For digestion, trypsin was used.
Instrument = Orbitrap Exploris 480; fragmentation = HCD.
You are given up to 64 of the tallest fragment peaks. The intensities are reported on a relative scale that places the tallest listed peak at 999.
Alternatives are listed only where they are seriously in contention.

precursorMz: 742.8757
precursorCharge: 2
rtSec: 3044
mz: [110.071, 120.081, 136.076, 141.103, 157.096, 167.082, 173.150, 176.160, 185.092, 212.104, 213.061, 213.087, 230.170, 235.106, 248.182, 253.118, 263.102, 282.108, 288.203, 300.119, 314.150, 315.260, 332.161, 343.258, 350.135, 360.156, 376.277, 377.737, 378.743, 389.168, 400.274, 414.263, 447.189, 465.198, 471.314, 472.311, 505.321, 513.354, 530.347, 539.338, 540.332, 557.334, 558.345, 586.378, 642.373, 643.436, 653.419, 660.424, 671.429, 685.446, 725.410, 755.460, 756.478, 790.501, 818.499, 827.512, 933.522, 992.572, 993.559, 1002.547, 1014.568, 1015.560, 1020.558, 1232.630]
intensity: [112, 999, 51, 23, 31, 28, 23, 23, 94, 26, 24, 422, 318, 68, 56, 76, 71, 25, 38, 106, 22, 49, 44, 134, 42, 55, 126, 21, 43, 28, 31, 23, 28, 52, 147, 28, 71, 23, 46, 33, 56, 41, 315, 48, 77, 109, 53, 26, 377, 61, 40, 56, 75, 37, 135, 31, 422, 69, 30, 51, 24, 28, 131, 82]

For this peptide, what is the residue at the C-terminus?
S, serine.

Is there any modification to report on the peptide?
Yes, the peptide bears a TMT 6/10/11-plex tag on the N-terminus.

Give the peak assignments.
mz,ion
253.118,y2
465.198,y4
343.258,b1
471.314,b2
558.345,b3
671.429,b4
818.499,b5
933.522,b6
1020.558,b7
1232.630,b9
235.106,y2-H2O
350.135,y3-H2O
447.189,y4-H2O
540.332,b3-H2O
653.419,b4-H2O
1002.547,b7-H2O
315.260,a1
530.347,a3
643.436,a4
790.501,a5
157.096,internal-SP-CO
167.082,internal-SP-H2O
185.092,internal-SP
213.087,internal-PD
263.102,internal-FD
282.108,internal-DSP-H2O
300.119,internal-DSP
360.156,internal-PDF
120.081,imm(F)
230.170,tag ion

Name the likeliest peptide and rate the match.
[+229.1629]-LQSLFDSPDFS
P(correct): 99%

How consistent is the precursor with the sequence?
The computed m/z is 742.8772; the error is therefore -2.0 ppm.

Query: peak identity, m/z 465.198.
It is y4 at m/z 465.198: the last 4 residues (PDFS), charge 1+.

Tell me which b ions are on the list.
b1, b2, b3, b4, b5, b6, b7 and b9.